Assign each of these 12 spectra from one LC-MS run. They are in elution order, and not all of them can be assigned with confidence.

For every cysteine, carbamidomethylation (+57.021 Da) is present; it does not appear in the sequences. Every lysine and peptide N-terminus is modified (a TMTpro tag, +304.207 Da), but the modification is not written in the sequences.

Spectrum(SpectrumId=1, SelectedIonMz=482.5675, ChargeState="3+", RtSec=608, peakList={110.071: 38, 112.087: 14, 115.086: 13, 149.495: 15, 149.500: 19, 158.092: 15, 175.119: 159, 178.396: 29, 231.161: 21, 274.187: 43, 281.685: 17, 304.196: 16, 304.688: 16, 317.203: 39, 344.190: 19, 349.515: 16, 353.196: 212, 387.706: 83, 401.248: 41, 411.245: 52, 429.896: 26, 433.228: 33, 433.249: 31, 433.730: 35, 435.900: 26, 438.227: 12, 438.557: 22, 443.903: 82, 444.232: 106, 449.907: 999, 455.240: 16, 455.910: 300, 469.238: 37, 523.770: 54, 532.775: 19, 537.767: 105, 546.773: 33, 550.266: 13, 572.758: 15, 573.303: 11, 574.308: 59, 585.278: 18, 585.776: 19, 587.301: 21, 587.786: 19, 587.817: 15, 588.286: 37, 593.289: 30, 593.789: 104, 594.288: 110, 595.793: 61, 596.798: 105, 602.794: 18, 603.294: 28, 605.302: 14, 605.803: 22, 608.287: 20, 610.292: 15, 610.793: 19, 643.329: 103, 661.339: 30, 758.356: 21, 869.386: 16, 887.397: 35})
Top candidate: REDS[Phospho]YHVR
Assignment confidence: 99%
Chemical formula: C52[13C]7H94N17[15N]2O21P
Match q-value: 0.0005
Explained peaks: immonium H = 110.071, immonium R-NH3 = 112.087, y1-NH3 = 158.092, y1 = 175.119, b1++ = 231.161, y2 = 274.187, b3-H2O++ = 344.190, b3++ = 353.196, b4-H3PO4++ = 387.706, y3 = 411.245, parent-H3PO4+++ = 449.907, b5-H3PO4++ = 469.238, b6-H3PO4++ = 537.767, y4 = 574.308, b7-H3PO4++ = 587.301, y5-H3PO4 = 643.329, y6-H3PO4 = 758.356, y7-H3PO4 = 887.397

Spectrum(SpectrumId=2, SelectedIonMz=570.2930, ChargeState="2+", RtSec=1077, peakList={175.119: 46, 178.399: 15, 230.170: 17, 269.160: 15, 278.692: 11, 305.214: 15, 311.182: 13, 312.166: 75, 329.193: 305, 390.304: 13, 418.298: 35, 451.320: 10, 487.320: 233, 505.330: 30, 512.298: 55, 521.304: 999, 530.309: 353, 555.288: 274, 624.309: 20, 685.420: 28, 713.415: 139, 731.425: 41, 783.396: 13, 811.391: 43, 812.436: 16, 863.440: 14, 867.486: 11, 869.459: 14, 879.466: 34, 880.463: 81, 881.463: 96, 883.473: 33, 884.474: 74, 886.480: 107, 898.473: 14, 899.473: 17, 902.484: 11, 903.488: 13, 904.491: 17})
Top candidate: LS[Phospho]PEPGR
Assignment confidence: 99%
Chemical formula: C40[13C]7H80N11[15N]2O17P
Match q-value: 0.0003
Explained peaks: y1 = 175.119, tag ion = 305.214, y3-H2O = 311.182, y3-NH3 = 312.166, y3 = 329.193, a1 = 390.304, b1 = 418.298, b2-H3PO4 = 487.320, parent-H3PO4++ = 521.304, y5 = 555.288, y6-H3PO4 = 624.309, b4-H3PO4 = 713.415, a4 = 783.396, b4 = 811.391, b6-H3PO4 = 867.486

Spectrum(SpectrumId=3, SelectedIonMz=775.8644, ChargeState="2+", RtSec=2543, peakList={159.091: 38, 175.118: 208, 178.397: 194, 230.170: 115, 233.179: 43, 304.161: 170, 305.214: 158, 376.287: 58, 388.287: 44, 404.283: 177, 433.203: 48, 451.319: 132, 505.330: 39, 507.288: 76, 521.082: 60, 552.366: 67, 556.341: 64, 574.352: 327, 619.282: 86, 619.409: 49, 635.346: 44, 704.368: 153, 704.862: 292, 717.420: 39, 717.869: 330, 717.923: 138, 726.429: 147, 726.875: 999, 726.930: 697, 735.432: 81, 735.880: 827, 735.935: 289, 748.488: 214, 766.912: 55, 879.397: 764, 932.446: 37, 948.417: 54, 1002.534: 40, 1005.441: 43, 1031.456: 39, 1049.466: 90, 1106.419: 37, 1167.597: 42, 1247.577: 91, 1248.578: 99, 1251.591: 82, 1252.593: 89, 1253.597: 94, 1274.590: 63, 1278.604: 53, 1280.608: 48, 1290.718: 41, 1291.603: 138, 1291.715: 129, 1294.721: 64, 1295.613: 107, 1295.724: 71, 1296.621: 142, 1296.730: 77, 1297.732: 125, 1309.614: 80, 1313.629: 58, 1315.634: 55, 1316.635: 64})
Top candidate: VTS[Phospho]PYWEER
Assignment confidence: 99%
Chemical formula: C61[13C]7H101N14[15N]2O23P
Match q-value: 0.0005
Explained peaks: immonium W = 159.091, y1 = 175.118, y2 = 304.161, tag ion = 305.214, a1 = 376.287, b1 = 404.283, y3 = 433.203, b2 = 505.330, b3-H3PO4 = 574.352, y4 = 619.282, parent-H3PO4++ = 726.875, y6 = 879.397, b5 = 932.446, y7-H3PO4 = 948.417, y8-H3PO4 = 1049.466

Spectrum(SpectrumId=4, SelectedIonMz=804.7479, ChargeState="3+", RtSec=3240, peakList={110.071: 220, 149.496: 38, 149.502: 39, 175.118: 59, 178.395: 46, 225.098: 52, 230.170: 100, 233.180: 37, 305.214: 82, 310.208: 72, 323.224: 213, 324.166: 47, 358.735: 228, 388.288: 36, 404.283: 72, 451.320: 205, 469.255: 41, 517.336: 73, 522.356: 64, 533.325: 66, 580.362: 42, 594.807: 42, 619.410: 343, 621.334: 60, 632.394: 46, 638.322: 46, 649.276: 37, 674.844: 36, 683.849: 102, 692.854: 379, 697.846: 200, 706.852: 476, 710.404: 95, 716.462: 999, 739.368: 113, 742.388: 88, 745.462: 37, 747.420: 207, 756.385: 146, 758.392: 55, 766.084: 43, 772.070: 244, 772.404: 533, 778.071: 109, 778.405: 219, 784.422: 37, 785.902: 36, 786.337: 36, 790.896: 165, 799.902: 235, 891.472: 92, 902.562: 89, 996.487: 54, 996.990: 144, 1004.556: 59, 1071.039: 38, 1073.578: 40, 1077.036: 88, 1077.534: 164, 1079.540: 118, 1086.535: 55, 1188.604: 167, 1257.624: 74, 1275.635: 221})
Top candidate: VEVDGSLS[Phospho]DSHVSPPAK
Assignment confidence: 95%
Chemical formula: C89[13C]14H169N22[15N]4O37P
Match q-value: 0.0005
Explained peaks: immonium H = 110.071, int SH = 225.098, tag ion = 305.214, y3++ = 310.208, int SHV = 324.166, y4++ = 358.735, b1 = 404.283, y1 = 451.320, y2 = 522.356, b2 = 533.325, y3 = 619.410, b3 = 632.394, b11-H3PO4++ = 706.852, y4 = 716.462, b4 = 747.420, b12-H3PO4++ = 756.385, y13-H3PO4++ = 784.422, b13-H3PO4++ = 799.902, b6 = 891.472, y6 = 902.562, b7 = 1004.556, b8-H3PO4 = 1073.578, b9-H3PO4 = 1188.604, b10-H3PO4 = 1275.635

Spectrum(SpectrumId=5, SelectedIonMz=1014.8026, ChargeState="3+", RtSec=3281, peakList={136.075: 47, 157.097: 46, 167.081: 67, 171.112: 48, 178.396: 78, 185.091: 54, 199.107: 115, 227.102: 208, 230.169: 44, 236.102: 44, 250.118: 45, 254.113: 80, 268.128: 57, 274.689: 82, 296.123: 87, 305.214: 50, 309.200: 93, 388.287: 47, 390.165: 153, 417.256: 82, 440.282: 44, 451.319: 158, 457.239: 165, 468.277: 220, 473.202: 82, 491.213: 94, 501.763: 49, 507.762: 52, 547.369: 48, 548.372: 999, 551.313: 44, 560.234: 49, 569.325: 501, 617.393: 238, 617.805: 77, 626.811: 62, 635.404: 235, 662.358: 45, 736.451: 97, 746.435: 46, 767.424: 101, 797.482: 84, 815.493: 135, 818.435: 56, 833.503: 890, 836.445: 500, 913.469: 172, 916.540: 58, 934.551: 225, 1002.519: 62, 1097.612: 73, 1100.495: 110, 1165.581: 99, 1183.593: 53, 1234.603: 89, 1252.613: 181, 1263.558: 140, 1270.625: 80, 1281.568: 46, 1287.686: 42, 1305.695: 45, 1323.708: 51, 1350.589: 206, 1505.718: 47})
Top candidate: YTPTS[Phospho]PSYSPSS[Phospho]PEYTPTSPK
Assignment confidence: 60%
Other contenders: YTPTS[Phospho]PSYS[Phospho]PSSPEYTPTSPK (prob. 15%); YTPTS[Phospho]PSYSPS[Phospho]SPEYTPTSPK (prob. 15%)
The peaks do not settle the modification site.
Explained peaks under the best match: immonium Y = 136.075, int PS-CO = 157.097, int PS-H2O = 167.081, int TP-CO = 171.112, int PS = 185.091, int TP = 199.107, int PE = 227.102, y2++ = 274.689, tag ion = 305.214, y3-H2O++ = 309.200, int PEY = 390.165, y5++ = 417.256, a1 = 440.282, y1 = 451.319, b1 = 468.277, int PEYT = 491.213, y2 = 548.372, b2-H2O = 551.313, b2 = 569.325, y3-H2O = 617.393, y3 = 635.404, y9++ = 662.358, y4 = 736.451, b4 = 767.424, y5-H2O = 815.493, y5 = 833.503, b5-H3PO4 = 836.445, y6-H2O = 916.540, y6 = 934.551, y7 = 1097.612, b7-H2O = 1100.495, b8-H3PO4 = 1183.593, b8-H2O = 1263.558, b9-H3PO4 = 1270.625, b8 = 1281.568, y9-H2O = 1305.695, y9 = 1323.708, b9-H2O = 1350.589

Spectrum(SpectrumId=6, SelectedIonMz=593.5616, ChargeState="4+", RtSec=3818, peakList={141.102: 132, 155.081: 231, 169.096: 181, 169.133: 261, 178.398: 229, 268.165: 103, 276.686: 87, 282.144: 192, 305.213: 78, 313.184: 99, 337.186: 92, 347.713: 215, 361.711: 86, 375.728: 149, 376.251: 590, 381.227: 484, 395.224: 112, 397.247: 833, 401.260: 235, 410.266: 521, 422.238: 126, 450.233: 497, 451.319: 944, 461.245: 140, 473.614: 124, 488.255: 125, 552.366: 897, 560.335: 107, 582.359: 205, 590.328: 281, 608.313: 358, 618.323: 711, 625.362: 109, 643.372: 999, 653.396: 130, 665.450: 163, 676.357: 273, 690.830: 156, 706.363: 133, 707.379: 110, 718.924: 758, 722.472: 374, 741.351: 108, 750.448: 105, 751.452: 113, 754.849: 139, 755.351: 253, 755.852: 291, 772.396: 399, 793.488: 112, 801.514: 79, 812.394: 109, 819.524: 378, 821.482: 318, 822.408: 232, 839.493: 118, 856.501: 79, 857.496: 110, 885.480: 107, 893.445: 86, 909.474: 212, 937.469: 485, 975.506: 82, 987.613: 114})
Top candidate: RPLDS[Phospho]PEAEELPAMK
Assignment confidence: 90%
Chemical formula: C88[13C]14H170N21[15N]4O34PS
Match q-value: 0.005
Explained peaks: tag ion = 305.213, y4++ = 375.728, y1 = 451.319, y2 = 582.359, y3 = 653.396, y4 = 750.448, b10++ = 754.849, b10++ iso1 = 755.351, b10++ iso2 = 755.852

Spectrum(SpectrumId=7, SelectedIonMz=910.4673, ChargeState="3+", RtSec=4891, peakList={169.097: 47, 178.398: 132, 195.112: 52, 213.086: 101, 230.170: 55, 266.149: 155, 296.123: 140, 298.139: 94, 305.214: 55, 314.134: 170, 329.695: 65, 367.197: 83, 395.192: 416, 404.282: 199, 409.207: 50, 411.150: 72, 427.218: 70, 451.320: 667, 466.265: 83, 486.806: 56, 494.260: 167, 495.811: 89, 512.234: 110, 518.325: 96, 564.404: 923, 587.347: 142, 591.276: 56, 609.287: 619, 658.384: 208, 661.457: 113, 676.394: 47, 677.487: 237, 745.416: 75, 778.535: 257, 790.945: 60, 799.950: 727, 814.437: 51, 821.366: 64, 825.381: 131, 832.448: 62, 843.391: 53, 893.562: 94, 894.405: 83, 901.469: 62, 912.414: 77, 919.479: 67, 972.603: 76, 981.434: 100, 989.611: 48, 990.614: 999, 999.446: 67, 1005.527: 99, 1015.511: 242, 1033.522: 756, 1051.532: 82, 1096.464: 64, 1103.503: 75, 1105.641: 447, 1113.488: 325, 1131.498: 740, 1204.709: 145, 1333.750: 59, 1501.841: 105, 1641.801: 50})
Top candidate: VNS[Phospho]ASSSNPPAEVDPDTILK
Assignment confidence: 98%
Chemical formula: C102[13C]14H192N25[15N]4O43P
Explained peaks: int PA = 169.097, int PP = 195.112, int DP = 213.086, int PPA = 266.149, int PDT-H2O = 296.123, int PAE = 298.139, tag ion = 305.214, int PDT = 314.134, int PPAE = 395.192, b1 = 404.282, int PDTI = 427.218, y1 = 451.320, y6-H2O++ = 486.806, int PPAEV = 494.260, y6++ = 495.811, int PAEVD = 512.234, b2 = 518.325, y2 = 564.404, b3-H3PO4 = 587.347, int PPAEVD = 609.287, b4-H3PO4 = 658.384, y3 = 677.487, b5-H3PO4 = 745.416, y4 = 778.535, y12-H2O++ = 790.945, y12++ = 799.950, b5-H2O = 825.381, b6-H3PO4 = 832.448, b5 = 843.391, y5 = 893.562, b6-H2O = 912.414, b7-H3PO4 = 919.479, y6-H2O = 972.603, y6 = 990.614, b7-H2O = 999.446, b8-H3PO4 = 1033.522, a8 = 1103.503, y7 = 1105.641, b8-H2O = 1113.488, b8 = 1131.498, y8 = 1204.709, y9 = 1333.750, y11 = 1501.841, b14-H3PO4 = 1641.801

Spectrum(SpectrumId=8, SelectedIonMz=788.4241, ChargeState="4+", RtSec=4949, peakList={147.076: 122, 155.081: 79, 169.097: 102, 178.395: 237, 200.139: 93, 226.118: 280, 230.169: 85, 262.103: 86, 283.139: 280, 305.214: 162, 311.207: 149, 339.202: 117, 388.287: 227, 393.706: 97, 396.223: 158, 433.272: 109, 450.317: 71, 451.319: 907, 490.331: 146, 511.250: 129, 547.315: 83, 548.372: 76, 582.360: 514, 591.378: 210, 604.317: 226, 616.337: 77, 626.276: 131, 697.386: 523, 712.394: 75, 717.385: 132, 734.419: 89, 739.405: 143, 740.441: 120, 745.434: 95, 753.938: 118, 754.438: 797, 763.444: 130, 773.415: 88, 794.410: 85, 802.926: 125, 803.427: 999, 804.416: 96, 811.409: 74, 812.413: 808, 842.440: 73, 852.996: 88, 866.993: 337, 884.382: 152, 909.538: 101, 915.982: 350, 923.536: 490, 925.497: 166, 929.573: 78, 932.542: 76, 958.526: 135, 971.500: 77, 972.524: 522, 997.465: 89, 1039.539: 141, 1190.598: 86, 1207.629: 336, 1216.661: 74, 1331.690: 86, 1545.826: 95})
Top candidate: QNS[Phospho]TSLTGKPGALPANLDDMK
Assignment confidence: 90%
Other contenders: QNST[Phospho]SLTGKPGALPANLDDMK (prob. 5%)
The peaks do not settle the modification site.
Chemical formula: C114[13C]21H228N29[15N]6O45PS
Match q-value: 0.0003
Explained peaks under the best match: int PG = 155.081, int PA = 169.097, int PGA = 226.118, int PAN = 283.139, tag ion = 305.214, int PGAL = 339.202, int LPAN = 396.223, b1 = 433.272, y1 = 451.319, int GK = 490.331, int PANLD = 511.250, b2 = 547.315, y2 = 582.360, int TGK = 591.378, y8++ = 604.317, b3-H3PO4 = 616.337, int PANLDD = 626.276, y3 = 697.386, b4-H3PO4 = 717.385, b9-H3PO4++ = 754.438, y12++ = 773.415, b9++ = 803.427, b5-H3PO4 = 804.416, y4 = 812.413, b12-H3PO4++ = 866.993, b5-H2O = 884.382, b12++ = 915.982, b13-H3PO4++ = 923.536, y5 = 925.497, b13++ = 972.524, b6-H2O = 997.465, y6 = 1039.539, y8-NH3 = 1190.598, y8 = 1207.629, y12 = 1545.826

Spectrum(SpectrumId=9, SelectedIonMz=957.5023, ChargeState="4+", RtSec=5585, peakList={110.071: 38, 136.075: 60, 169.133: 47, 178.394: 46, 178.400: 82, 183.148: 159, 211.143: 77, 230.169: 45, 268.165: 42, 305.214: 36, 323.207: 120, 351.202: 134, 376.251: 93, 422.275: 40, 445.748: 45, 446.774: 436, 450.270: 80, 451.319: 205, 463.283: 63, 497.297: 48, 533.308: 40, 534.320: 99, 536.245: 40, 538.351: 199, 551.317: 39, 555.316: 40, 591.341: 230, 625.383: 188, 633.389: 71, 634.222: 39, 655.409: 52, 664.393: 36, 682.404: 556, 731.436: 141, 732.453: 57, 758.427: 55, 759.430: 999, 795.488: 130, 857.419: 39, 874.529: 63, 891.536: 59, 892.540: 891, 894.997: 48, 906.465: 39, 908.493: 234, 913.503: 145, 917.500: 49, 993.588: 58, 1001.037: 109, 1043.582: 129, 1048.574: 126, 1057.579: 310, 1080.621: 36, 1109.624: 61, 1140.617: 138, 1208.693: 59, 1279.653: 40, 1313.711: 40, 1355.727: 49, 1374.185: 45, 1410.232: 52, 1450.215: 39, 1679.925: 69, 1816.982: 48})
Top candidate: ASAGPAPGPVVTAEGLHPSLPS[Phospho]PTGNSTPLGSSK
Assignment confidence: 95%
Chemical formula: C152[13C]14H271N40[15N]4O56P
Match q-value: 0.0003
Explained peaks: immonium H = 110.071, int LP-CO = 183.148, int LP = 211.143, int PLG = 268.165, tag ion = 305.214, int PGPV = 351.202, b1 = 376.251, y6++ = 446.774, int PGPVV = 450.270, y1 = 451.319, b2 = 463.283, y7++ = 497.297, b3 = 534.320, y2 = 538.351, int PGPVVT = 551.317, b4 = 591.341, y3 = 625.383, int PS[Phospho]PTGN = 634.222, y4-H2O = 664.393, y4 = 682.404, a6 = 731.436, b6 = 759.430, y5 = 795.488, y14++ = 857.419, y6-H2O = 874.529, y6 = 892.540, y16-H3PO4++ = 908.493, b8 = 913.503, y7 = 993.588, b19++ = 1001.037, b20-H2O++ = 1048.574, b20++ = 1057.579, y8 = 1080.621, b10 = 1109.624, b22-H3PO4++ = 1140.617, b11 = 1208.693, b24-H2O++ = 1279.653, b26++ = 1374.185, b16 = 1679.925, b17 = 1816.982

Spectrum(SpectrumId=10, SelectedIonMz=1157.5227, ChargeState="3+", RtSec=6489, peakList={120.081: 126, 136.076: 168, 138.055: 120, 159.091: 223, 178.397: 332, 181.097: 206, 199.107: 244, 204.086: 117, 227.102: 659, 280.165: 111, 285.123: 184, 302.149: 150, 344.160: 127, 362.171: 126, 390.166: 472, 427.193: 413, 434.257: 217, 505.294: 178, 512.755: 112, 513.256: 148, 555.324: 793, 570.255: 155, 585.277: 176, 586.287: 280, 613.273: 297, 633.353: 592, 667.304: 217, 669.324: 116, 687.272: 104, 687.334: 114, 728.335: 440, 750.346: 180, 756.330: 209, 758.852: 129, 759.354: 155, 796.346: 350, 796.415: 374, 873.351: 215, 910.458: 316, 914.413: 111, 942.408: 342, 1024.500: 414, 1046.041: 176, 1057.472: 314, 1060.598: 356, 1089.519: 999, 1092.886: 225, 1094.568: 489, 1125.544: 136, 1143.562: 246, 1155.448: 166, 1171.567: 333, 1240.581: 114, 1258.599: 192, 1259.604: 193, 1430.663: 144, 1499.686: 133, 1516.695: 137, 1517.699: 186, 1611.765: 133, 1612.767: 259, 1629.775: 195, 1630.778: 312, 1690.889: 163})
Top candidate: EAQYNNFSGNSLPEYPTVPS[Phospho]YPGSGQWP
Assignment confidence: 80%
Other contenders: EAQYNNFSGNSLPEYPTVPSY[Phospho]PGSGQWP (prob. 5%); EAQYNNFSGNSLPEYPT[Phospho]VPSYPGSGQWP (prob. 5%); EAQYNNFSGNSLPEYPTVPSYPGS[Phospho]GQWP (prob. 5%)
The peaks do not settle the modification site.
Explained peaks under the best match: immonium F = 120.081, immonium Y = 136.076, immonium W = 159.091, y2 = 302.149, int YPT-H2O = 344.160, int YPT = 362.171, int PEY = 390.166, int PGSGQ = 427.193, b1 = 434.257, b2 = 505.294, y6-H2O = 613.273, b3 = 633.353, int PEYPTV = 687.334, y7 = 728.335, b4 = 796.415, b5 = 910.458, b6 = 1024.500, y10-H3PO4 = 1057.472, y10 = 1155.448, b7 = 1171.567, b8-H2O = 1240.581, b8 = 1258.599, b8 iso1 = 1259.604, b11 = 1516.695, y14-H3PO4 = 1517.699, b12-H2O = 1611.765, b12-NH3 = 1612.767, b12 = 1629.775, b12 iso1 = 1630.778

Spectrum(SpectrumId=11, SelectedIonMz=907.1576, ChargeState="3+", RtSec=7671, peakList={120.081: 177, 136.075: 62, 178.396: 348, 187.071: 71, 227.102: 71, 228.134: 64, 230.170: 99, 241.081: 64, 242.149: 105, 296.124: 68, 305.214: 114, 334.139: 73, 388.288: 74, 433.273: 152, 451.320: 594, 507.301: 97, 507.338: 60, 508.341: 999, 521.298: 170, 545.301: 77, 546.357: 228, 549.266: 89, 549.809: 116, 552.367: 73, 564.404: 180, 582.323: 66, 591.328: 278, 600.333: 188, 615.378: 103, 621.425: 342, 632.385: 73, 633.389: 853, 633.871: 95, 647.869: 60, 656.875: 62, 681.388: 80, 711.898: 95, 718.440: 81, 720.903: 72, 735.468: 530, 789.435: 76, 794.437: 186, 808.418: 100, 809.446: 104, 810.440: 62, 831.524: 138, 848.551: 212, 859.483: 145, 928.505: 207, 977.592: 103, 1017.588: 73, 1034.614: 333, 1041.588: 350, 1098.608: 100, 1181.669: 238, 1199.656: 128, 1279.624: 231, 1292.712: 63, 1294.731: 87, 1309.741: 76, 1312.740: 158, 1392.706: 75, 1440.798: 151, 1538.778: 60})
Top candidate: QLSPES[Phospho]LGTLQFGELNLGK
Assignment confidence: 99%
Chemical formula: C106[13C]14H198N25[15N]4O39P
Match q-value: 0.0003
Explained peaks: immonium F = 120.081, int GE = 187.071, int PE = 227.102, int LN = 228.134, int LQ = 242.149, tag ion = 305.214, int FGE = 334.139, b1 = 433.273, y1 = 451.320, y2 = 508.341, b2 = 546.357, b3-H2O = 615.378, y3 = 621.425, b3 = 633.389, y4-NH3 = 718.440, y4 = 735.468, y5-NH3 = 831.524, y5 = 848.551, b5 = 859.483, b6-H3PO4 = 928.505, y6 = 977.592, y7-NH3 = 1017.588, y7 = 1034.614, b7-H3PO4 = 1041.588, b8-H3PO4 = 1098.608, b9-H3PO4 = 1199.656, b9-H2O = 1279.624, y9-NH3 = 1292.712, y9 = 1309.741, b10-H3PO4 = 1312.740, b10-H2O = 1392.706, b11-H3PO4 = 1440.798, b11 = 1538.778

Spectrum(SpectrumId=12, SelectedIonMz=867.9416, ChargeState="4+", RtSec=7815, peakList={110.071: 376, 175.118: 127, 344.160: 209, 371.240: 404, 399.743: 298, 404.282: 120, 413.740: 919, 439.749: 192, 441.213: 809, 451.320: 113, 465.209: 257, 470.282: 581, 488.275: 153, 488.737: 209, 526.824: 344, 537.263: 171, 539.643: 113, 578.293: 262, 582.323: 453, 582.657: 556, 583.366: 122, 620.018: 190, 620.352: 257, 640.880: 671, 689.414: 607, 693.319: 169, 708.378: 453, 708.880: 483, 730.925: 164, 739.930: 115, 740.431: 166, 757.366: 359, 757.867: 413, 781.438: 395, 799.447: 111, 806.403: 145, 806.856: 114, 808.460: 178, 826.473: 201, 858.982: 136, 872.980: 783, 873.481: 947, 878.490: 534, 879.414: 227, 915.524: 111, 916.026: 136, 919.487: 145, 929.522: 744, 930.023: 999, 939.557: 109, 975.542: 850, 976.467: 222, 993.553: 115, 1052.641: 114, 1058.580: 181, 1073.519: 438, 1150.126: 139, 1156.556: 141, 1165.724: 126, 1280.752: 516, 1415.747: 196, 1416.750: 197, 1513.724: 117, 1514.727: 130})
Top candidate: VLGDHLLLDPTHELPPYT[Phospho]PPPMLS[Phospho]PVR
Assignment confidence: 98%
Chemical formula: C147[13C]7H245N35[15N]2O47P2S
Explained peaks: immonium H = 110.071, y1 = 175.118, y3 = 371.240, b1 = 404.282, b5++ = 413.740, y8-H3PO4++ = 439.749, int PTHE = 465.209, b6++ = 470.282, y9-H3PO4++ = 488.275, y8++ = 488.737, b7++ = 526.824, y9++ = 537.263, int PTHEL = 578.293, b13+++ = 582.323, b13+++ iso1 = 582.657, b8++ = 583.366, b14+++ = 620.018, b14+++ iso1 = 620.352, b9++ = 640.880, b4 = 689.414, b11-H2O++ = 730.925, b11++ = 739.930, b11++ iso1 = 740.431, y13-H3PO4++ = 757.366, y13-H3PO4++ iso1 = 757.867, y7-H3PO4 = 781.438, b12-H2O++ = 799.447, b12++ = 808.460, b5 = 826.473, b13++ = 872.980, b13++ iso1 = 873.481, y8-H3PO4 = 878.490, y7 = 879.414, b14++ = 929.522, b14++ iso1 = 930.023, b6 = 939.557, y9-H3PO4 = 975.542, y8 = 976.467, b7 = 1052.641, y9 = 1073.519, y10-H3PO4 = 1156.556, b8 = 1165.724, b9 = 1280.752, y13-H3PO4 = 1513.724, y13-H3PO4 iso1 = 1514.727

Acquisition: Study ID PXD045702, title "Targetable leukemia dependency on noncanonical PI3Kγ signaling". organism=Homo sapiens. Sample details: extract: phosphopeptide enrichment (Fe-NTA). Proteins were subjected to digestion with trypsin. How were the spectra acquired? On Orbitrap Fusion Lumos, using HCD.